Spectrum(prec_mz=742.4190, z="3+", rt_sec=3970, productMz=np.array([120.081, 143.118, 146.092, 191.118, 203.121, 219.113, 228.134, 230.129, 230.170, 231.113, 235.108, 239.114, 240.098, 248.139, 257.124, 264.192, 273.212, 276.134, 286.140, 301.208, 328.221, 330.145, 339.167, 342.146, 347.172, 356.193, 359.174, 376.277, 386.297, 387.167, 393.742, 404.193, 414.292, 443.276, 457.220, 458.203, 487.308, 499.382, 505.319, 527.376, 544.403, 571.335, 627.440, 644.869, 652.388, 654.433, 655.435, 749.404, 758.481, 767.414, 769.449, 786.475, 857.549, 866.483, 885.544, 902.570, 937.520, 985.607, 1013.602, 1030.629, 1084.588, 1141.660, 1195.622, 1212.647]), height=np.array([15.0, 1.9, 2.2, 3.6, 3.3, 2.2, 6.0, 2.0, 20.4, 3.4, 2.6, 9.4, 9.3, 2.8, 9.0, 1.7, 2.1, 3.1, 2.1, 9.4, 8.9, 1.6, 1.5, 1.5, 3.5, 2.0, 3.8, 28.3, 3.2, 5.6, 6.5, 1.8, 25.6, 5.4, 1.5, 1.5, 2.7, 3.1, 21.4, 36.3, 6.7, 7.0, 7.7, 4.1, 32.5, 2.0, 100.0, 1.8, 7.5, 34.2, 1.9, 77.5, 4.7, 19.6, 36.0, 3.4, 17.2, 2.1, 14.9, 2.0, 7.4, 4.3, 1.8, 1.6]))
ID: [TMT6plex]-ALLQMVQQFAVDFEK[TMT6plex], 0.99
PTMs: a TMT 6/10/11-plex tag on the N-terminus and a TMT 6/10/11-plex tag on K15; Molecular formula: C97[13C]8H167N21[15N]2O27S; Error: +0.9 ppm; Share of listed intensity explained: 86%; Cleavages seen: 14 of 14; Measured neutral mass: 2224.235 Da
Marked peaks:
120.08: imm(F)
191.12: int FA-28
219.11: int FA
228.13: int VQ
230.17: tag ion
248.14: int QF-28
257.12: int QQ
273.21: a1
276.13: int QF
286.14: int AVD
301.21: b1
347.17: int QFA
356.19: int VQQ
359.17: int QMV
376.28: y1
386.30: a2
404.19: int QQF
414.29: b2
487.31: y2-18
499.38: a3
505.32: y2
527.38: b3
627.44: a4
652.39: y3
655.44: b4
749.40: y4-18
758.48: a5
767.41: y4
769.45: b5-17
786.48: b5
857.55: a6
866.48: y5
885.54: b6
937.52: y6
985.61: a7
1013.60: b7
1084.59: y7
1141.66: b8
1195.62: y8-17
1212.65: y8

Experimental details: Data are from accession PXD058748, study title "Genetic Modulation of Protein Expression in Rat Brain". The specimen is from Rattus norvegicus. Experimental condition: material: whole brain. Proteins were subjected to digestion with trypsin. Mass spectrometer: Orbitrap Fusion. Fragmentation method: HCD.